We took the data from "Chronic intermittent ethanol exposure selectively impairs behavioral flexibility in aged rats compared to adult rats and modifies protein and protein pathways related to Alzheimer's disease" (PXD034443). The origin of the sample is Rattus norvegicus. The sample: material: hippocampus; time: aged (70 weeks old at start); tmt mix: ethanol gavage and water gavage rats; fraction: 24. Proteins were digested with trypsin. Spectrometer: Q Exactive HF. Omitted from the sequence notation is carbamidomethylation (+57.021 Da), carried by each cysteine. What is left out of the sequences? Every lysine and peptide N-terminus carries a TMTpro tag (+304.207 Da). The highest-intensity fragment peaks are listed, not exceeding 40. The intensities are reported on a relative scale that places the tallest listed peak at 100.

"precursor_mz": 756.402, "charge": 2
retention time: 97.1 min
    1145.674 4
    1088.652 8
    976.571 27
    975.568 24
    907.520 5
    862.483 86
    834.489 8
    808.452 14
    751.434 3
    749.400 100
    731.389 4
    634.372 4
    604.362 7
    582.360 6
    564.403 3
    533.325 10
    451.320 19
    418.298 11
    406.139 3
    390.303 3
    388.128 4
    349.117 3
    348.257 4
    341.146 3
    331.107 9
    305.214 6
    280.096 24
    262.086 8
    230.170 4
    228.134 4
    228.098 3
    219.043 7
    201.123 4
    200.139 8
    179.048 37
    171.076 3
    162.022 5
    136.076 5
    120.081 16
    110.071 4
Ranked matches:
  LDTDILLGSTC: 99%
Calculated mass: 1510.7874 Da | Backbone bonds with an ion: 10 of 10 | Protein's organism: Rattus norvegicus | Observed mass: 1510.789 Da | Peptide ends: one end was not made by the enzyme | Order taken from the database: none
Ion assignments: 179.05 y1, 280.10 y2, 418.30 b1, 533.33 b2, 634.37 b3, 749.40 b4, 862.48 b5, 975.57 b6, 1088.65 b7, 1145.67 b8, 262.09 y2-H2O, 349.12 y3-H2O, 406.14 y4-H2O, 731.39 b4-H2O, 390.30 a1, 834.49 a5, 305.21 whole tag, 976.57 b6 M+1